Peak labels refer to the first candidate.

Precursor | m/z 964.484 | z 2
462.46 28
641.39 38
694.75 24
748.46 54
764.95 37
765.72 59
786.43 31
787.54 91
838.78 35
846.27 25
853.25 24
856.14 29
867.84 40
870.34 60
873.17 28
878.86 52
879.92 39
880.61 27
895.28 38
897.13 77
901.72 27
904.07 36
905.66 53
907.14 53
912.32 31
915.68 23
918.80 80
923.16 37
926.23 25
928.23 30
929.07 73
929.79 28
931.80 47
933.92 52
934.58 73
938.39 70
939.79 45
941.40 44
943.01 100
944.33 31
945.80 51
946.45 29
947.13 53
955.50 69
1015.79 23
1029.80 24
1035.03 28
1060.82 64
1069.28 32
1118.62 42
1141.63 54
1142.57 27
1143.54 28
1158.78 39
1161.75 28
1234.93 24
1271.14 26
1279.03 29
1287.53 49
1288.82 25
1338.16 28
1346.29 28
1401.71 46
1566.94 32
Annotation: {"y4+": 462.46, "y7+ +PDI": 787.54, "y8+ +N": 901.72, "y9+ +Q": 1029.80, "y10+ +E": 1158.78, "y11+ +E": 1287.53, "y13++ +KL": 764.95, "y15++ +IN": 878.86, "b5+": 641.39, "b9+": 1141.63, "prec-H2O++": 955.50, "b9+ iso1": 1142.57}
Putative peptide: [Carbamidomethyl]-DINKLEEQNPDIVSEK
Probability correct: 0.55
Next best: D[Carbamidomethyl]INKLEEQNPDIVSEK, probability 0.10; another sequence or form, probability 0.35
The fragments leave the site open.

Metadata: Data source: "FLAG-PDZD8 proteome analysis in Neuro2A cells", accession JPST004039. The origin of the sample is Mus musculus. Experimental condition: strain: Neuro2A; material: cells; extract: anti-FLAG immunoprecipitate. Digest: trypsin. The instrument was LTQ Orbitrap. Fragment m/z values are accurate only to about 0.5.